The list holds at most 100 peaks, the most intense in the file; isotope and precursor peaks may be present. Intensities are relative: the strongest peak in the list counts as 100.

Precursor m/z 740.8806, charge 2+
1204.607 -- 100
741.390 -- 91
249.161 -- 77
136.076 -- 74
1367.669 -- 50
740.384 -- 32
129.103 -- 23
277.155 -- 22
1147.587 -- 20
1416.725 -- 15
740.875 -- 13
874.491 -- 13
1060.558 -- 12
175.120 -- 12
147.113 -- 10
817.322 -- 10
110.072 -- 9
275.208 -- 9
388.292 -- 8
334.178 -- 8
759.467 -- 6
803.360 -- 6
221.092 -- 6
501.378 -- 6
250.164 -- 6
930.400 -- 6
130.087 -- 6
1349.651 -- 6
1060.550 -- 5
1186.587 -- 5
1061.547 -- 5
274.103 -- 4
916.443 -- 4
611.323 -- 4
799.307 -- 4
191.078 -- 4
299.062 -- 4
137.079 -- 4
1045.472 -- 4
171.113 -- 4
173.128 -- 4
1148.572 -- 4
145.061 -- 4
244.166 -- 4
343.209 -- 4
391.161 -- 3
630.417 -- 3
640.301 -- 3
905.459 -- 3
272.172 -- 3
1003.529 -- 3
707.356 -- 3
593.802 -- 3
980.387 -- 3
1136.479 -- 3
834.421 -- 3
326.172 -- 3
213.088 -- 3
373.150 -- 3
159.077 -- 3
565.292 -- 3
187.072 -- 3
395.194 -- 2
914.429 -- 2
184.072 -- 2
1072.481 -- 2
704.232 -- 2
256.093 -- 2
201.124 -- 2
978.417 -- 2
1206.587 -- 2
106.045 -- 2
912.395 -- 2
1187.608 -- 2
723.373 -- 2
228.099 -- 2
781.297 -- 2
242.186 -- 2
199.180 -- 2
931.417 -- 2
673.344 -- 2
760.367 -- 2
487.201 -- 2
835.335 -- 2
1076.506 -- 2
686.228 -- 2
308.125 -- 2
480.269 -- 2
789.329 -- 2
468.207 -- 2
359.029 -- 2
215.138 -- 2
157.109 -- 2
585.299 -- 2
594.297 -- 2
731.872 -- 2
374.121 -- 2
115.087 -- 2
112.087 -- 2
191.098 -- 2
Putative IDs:
#1 IYGSGEDEEILKK, 99%
Mods: none | Monoisotopic mass: 1479.7457 Da | Precursor error: +0.6 ppm | Matched intensity: 60% | Bond coverage: 12 of 12 | Taxon: Streptomyces rimosus | Precursor neutral mass: 1479.747 Da | Order not fixed by the main ion series: none
Peaks accounted for:
147.113 y1
275.208 y2
388.292 y3
501.378 y4
630.417 y5
759.467 y6
874.491 y7
1003.529 y8
1060.550 y9
1147.587 y10
1204.607 y11
1367.669 y12
277.155 b2
334.178 b3
980.387 b9
129.103 y1-H2O
130.087 y1-NH3
565.292 y10-H2O++
1186.587 y11-H2O
593.802 y11-H2O++
1349.651 y12-H2O
249.161 a2
731.872 precursor-H2O++
145.061 internal GS
159.077 internal GE-CO
187.072 internal GE
221.092 internal YG
242.186 internal LK
256.093 internal SGE-H2O
274.103 internal SGE
308.125 internal YGS
374.121 internal EDE
487.201 internal DEEI
136.076 immonium Y
137.079 immonium Y 13C
250.164 a2 13C
1061.547 y9 13C

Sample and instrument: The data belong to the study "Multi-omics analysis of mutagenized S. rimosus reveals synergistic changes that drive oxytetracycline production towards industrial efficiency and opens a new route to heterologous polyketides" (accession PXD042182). This sample is of Streptomyces rimosus subsp. rimosus origin. Sample conditions: material: cells. Protease used: trypsin. The mass spectrometer used for acquisition was Q Exactive HF. Multiply charged fragments may be listed at their singly charged m/z, since the data were charge-deconvoluted.